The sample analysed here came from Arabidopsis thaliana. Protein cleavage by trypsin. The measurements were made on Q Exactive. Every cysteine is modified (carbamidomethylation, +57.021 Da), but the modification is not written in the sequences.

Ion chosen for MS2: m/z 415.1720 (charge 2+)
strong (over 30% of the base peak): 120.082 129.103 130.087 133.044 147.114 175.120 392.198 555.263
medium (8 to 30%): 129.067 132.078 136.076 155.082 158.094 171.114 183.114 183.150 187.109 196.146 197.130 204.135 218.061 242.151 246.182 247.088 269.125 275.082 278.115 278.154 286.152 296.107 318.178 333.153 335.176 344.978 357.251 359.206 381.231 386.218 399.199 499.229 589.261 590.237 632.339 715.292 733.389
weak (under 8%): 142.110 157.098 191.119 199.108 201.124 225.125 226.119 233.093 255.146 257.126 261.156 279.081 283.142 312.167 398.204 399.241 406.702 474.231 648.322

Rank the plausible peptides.
GGCYGGMK
Match confidence: firm

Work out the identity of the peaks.
147.114,y1
278.154,y2
335.176,y3
392.198,y4
555.263,y5
715.292,y6
275.082,b3
129.103,y1-H2O
130.087,y1-NH3
247.088,a3
278.115,YGG internal
133.044,imm(C(cam))
136.076,imm(Y)

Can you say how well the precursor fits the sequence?
We calculate m/z 415.1702, so the error is +4.3 ppm.

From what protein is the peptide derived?
Early nodulin-like protein 16 (ENODL16, Q9MAC1), residues 112 to 119 (other genes whose proteins hold it: 3).